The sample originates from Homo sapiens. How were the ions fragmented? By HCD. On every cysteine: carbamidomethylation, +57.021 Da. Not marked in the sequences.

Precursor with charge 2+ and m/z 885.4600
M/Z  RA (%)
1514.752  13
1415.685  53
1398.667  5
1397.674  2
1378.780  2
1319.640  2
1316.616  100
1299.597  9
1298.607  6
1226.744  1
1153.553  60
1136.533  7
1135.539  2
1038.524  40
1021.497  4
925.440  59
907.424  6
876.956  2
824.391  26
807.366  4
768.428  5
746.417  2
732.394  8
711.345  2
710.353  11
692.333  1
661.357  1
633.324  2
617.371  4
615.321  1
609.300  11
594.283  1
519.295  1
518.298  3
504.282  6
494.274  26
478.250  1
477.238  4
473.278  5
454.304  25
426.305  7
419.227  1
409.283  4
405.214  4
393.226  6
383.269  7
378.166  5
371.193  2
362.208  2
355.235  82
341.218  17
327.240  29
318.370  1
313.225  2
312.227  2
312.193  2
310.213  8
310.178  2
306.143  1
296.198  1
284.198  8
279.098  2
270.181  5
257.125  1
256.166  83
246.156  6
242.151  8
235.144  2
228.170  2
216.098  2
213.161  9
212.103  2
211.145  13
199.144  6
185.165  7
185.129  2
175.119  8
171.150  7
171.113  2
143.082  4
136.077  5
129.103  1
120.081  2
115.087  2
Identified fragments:
ion	m/z
y1	175.12
y2	246.16
y3	393.23
y4	494.27
y5	609.30
y6	710.35
y7	824.39
y8	925.44
y9	1038.52
y10	1153.55
y11	1316.62
y12	1415.69
y13	1514.75
b2	143.08
b3	256.17
b4	355.24
b5	454.30
b6	617.37
b7	732.39
y6-H2O	692.33
y7-NH3	807.37
y8-H2O	907.42
y9-NH3	1021.50
y10-H2O	1135.54
y10-NH3	1136.53
y11-H2O	1298.61
y11-NH3	1299.60
y12-H2O	1397.67
y12-NH3	1398.67
a2	115.09
a3	228.17
a4	327.24
a5	426.31
internal VV-CO	171.15
internal AI	185.13
internal IV-CO	185.17
internal VV	199.14
internal IV	213.16
internal TN	216.10
internal YD	279.10
internal AIV	284.20
internal IVV	312.23
internal VVY	362.21
internal VYD	378.17
internal AIVV	383.27
internal VVYD	477.24
immonium F	120.08
immonium Y	136.08
Top candidate: AAIVVYDITNTDTFAR 0.99
Modifications: none | Monoisotopic mass: 1768.8996 Da | Precursor mass error: +3.3 ppm | Intensity explained: 87% | Protein: Ras-related protein Rab-5C (RAB5C, P51148) | Protein's organism: Homo sapiens